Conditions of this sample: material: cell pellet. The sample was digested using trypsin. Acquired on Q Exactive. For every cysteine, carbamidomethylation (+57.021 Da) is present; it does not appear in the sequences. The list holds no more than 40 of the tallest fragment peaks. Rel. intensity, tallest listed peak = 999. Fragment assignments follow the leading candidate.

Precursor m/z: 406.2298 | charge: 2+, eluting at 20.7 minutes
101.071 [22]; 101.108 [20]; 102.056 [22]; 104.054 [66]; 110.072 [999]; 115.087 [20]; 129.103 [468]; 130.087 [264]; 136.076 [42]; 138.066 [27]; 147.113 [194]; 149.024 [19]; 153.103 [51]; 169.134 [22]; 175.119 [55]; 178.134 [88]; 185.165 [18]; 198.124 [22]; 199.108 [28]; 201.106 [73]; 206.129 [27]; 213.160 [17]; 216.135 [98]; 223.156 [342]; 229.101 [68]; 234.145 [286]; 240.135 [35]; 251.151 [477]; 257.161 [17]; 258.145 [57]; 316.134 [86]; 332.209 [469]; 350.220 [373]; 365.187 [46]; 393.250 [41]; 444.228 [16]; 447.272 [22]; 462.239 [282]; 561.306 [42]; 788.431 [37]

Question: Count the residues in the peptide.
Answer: Its length is 7 residues.

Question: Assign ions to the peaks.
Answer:
101.108	imm. K
104.054	imm. M
110.072	imm. H
129.103	y1-H2O
130.087	y1-NH3
147.113	y1
185.165	LV-CO internal
201.106	PM-CO internal
213.160	LV internal
216.135	y2-H2O
223.156	a2
229.101	PM internal
234.145	y2
251.151	b2
316.134	PMS internal
332.209	b3-H2O
350.220	b3
365.187	y3
444.228	y4-H2O
447.272	b4
462.239	y4
561.306	y5

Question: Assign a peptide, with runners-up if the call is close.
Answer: HLVPMSK 0.99

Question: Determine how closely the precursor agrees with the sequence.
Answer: +3.5 ppm, based on a calculated m/z of 406.2284.

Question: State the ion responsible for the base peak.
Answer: m/z 110.072, ion imm. H, the immonium ion of histidine.